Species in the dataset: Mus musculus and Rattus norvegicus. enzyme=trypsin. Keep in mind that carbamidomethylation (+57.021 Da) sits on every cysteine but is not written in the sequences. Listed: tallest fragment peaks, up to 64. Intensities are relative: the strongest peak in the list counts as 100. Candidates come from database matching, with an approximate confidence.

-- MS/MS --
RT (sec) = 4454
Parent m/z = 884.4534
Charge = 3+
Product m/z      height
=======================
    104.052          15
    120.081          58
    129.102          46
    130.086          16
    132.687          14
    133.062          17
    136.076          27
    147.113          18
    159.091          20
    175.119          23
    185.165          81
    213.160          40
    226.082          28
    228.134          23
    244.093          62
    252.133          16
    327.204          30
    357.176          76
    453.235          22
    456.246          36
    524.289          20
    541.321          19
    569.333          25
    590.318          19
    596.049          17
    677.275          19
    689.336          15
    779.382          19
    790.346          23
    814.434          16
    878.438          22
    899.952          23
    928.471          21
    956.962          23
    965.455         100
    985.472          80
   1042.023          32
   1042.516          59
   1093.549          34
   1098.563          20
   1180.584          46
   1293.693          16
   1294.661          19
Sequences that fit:
  VLNELIGDFDELLSKPDYNSIEK 0.99
Mods: none | Formula: C119H187N27O41 | Theoretical neutral mass: 2650.3378 Da | Error: +0.2 ppm | Matched intensity: 75% | Backbone bonds with an ion: 12 of 22 | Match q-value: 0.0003 | Precursor neutral mass: 2650.338 Da | Order taken from the database: V1-L2, D8-L12, P16-Y18, N19-E22
Fragment annotation: 120.081 [imm(F)] | 129.102 [y1-H2O] | 130.086 [y1-NH3] | 136.076 [imm(Y)] | 147.113 [y1] | 185.165 [a2] | 213.160 [b2] | 226.082 [int. NE-H2O] | 228.134 [int. LN] | 244.093 [int. NE] | 327.204 [b3] | 357.176 [int. LNE] | 456.246 [b4] | 569.333 [b5] | 590.318 [y5] | 878.438 [p-H2O 3+] | 956.962 [y16 2+] | 965.455 [y8] | 985.472 [y17 2+] | 1042.023 [y18 2+] | 1042.516 [y18 2+ M+1] | 1093.549 [y9] | 1098.563 [y19 2+] | 1180.584 [y10] | 1293.693 [y11]